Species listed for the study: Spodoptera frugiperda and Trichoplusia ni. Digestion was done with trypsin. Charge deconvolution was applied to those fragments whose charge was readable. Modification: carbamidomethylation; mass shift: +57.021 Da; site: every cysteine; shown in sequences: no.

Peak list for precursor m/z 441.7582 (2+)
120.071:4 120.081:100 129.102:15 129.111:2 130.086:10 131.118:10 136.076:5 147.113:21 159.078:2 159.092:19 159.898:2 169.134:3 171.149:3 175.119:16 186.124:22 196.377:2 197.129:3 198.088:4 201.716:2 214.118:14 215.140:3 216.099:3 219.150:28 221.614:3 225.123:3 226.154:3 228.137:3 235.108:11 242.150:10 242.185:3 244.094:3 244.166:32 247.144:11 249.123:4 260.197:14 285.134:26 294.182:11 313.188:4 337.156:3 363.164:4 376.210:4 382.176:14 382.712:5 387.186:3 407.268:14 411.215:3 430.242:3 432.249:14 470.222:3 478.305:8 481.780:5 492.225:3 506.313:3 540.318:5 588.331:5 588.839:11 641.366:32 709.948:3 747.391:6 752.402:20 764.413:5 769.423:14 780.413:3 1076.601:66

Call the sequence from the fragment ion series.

The 2+ precursor ion, m/z 441.7582, has neutral mass 881.502 Da.

y ions in order from the C-terminus, measured from water plus a proton (19.018):
y1 147.113: +128.095 = K
y2 260.197: +113.084 = L/I
y3 407.268: +147.071 = F
y4 478.305: +71.037 = A
y5 641.366: +163.061 = Y
y6 769.423: +128.057 = Q
From the last y ion to the whole peptide (MH+): 113.09 = L/I

The spectrum matches IQYAFLK, whose calculated mass is 881.501 Da. The masses do not tell L from I, so that choice is not read from the ladders.

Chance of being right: 0.99
Assigned peaks: 120.081 Imm-F; 129.102 y1-18; 130.086 y1-17; 136.076 Imm-Y; 147.113 y1; 225.123 b2-17; 242.150 b2; 242.185 y2-18; 260.197 y2; 363.164 QYA internal; 382.176 YAF internal; 407.268 y3; 478.305 y4; 641.366 y5; 752.402 y6-17; 769.423 y6